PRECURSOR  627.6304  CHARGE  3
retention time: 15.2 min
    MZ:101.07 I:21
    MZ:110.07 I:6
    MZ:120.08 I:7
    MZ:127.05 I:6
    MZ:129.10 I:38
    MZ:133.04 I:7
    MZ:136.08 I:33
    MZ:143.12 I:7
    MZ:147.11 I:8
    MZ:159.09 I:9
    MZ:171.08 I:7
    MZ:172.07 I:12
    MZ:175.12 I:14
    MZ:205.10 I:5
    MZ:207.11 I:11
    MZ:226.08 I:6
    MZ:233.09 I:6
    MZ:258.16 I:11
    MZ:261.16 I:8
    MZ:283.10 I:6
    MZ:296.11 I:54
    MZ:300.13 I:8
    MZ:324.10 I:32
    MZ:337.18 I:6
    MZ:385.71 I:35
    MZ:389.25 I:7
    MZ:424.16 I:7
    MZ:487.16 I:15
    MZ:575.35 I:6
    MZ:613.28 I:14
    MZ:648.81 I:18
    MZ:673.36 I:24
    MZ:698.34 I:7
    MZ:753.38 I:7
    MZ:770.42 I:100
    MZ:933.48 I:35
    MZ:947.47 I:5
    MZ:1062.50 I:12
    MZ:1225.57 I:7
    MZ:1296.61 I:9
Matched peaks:
ion	m/z
immonium Q	101.07
y1-H2O	129.10
immonium Y	136.08
y1	147.11
immonium W	159.09
b2	172.07
y2	261.16
b3-NH3	283.10
b3	300.13
y3	389.25
y5	575.35
y10++	613.28
y11++	648.81
y12++	698.34
y8	947.47
y9	1062.50
y10	1225.57
y11	1296.61
Suggested sequence: GNQWVAYDDQESVKNK
ID confidence: very strong
Close rivals: none close
Modified residues: none
Formula: C81H121N23O29
Mass error: -0.4 ppm
Bonds covered: 11 of 15
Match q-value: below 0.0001
Residues whose order the peaks leave open: G1-N2, D9-E11, S12-V13

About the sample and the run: Proteins were proteolysed with trypsin. The instrument used was Orbitrap Exploris 480.